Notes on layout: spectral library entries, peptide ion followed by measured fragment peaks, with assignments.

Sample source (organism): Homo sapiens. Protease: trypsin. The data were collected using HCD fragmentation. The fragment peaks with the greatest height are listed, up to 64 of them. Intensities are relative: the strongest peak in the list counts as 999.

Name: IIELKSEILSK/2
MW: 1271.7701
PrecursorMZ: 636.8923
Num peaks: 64
101.071 101
102.055 77 immonium E
110.072 192
112.076 28
113.071 30
115.087 36
120.081 220
129.066 29
129.103 999 y1-H2O
130.087 169 y1-NH3
136.076 196
143.118 33
147.113 242 y1
155.081 73
158.093 42
159.077 28
159.113 31
173.129 134 internal LS-CO
175.119 203
186.124 43
197.128 39
199.181 908 a2
201.124 86 internal LS
215.139 131 internal IE-CO
216.135 124 y2-H2O
217.082 91 internal SE
226.119 27
227.175 448 b2
234.145 407 y2
240.135 31
242.186 40 internal LK
243.112 27
243.134 166 internal IE
255.144 27
312.154 27 internal SEI-H2O
330.167 148 internal SEI
347.228 105 y3
353.219 31
356.218 258 b3
387.198 29
458.261 43 internal ELKS
460.312 81 y4
514.801 122 y9-H2O 2+
523.807 41 y9 2+
529.168 33
571.346 163 y5-H2O
580.349 40 y10 2+
589.355 38 y5
659.359 32 y6-NH3
676.390 251 y6
682.379 32
700.387 40
720.339 28
795.453 32 b7-H2O
804.487 194 y7
813.466 85 b7
824.369 78
900.501 29
917.577 172 y8
918.567 37
926.543 34 b8
1028.590 37 y9-H2O
1029.601 39 y9-H2O M+1
1046.604 256 y9
Certainty: 99%

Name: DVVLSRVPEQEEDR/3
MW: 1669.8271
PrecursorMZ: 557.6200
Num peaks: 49
127.088 17
136.078 13
142.088 21
169.099 12
173.131 69 internal LS-CO
175.121 35 y1
185.167 48 internal VL-CO
187.110 581 a2
191.087 13
201.126 49 internal LS
213.162 29 internal VL
215.105 395 b2
269.153 23
284.013 12
290.150 33 y2
314.175 155 b3
335.700 19 b6 2+
412.759 10
419.193 14 y3
427.260 20 b4
432.264 14
432.755 15
451.702 55 y7 2+
454.986 16
456.298 13 internal VLSR
480.254 23
486.258 32 y12 3+
497.002 16
548.238 30 y4
555.369 13
579.287 43 y9 2+
614.290 10 y10-NH3 2+
622.805 477 y10 2+
632.381 70
639.280 25
670.344 14 y11-H2O 2+
676.288 23
679.347 801 y11 2+
682.388 12
719.883 17 y12-H2O 2+
720.365 16 y12-NH3 2+
728.882 999 y12 2+
752.364 20
769.465 23 b7
781.466 14
783.910 12
895.463 25
902.398 47 y7
915.434 35
Certainty: 99%

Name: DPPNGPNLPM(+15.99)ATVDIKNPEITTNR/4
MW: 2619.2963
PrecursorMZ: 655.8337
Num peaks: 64
129.103 320
136.076 110
167.082 73
185.093 488 a2
196.061 63
201.124 73 internal TV
212.104 109 internal PN
213.088 260 b2
245.097 229 internal PM(+15.99)
269.125 92 internal PNG
310.140 65 b3
316.135 62 internal PM(+15.99)A
390.212 79 y3
399.174 88
415.724 203 y7 2+
424.185 68 b4
451.721 68
472.744 68 y8 2+
481.204 74 b5
491.259 323 y4
493.754 68
536.793 127 y9 2+
576.279 82
578.979 74
579.821 64
580.322 112
584.652 147
593.323 248
593.836 125
594.308 102
600.311 89
604.344 327 y5
605.983 307 y16 3+
616.999 129
631.272 122
650.852 174 y11 2+
659.383 114
675.276 70 b7-NH3
690.358 127
692.297 249 b7
700.382 195 y12 2+
733.392 124 y6
742.411 163
750.906 190 y13 2+
770.925 84
786.425 231 y14 2+
787.412 78
788.358 176 b8-NH3
805.386 999 b8
827.941 77 y15-CH4SO 2+
830.439 876 y7
859.505 67
859.944 122 y15 2+
867.463 83
867.960 106
875.976 81
876.472 489 y16-CH4SO 2+
899.965 60 y16-NH3 2+
908.469 220 y16 2+
944.483 452 y8
1072.577 138 y9
1158.640 188
1159.632 195
1300.689 66 y11
Certainty: 98%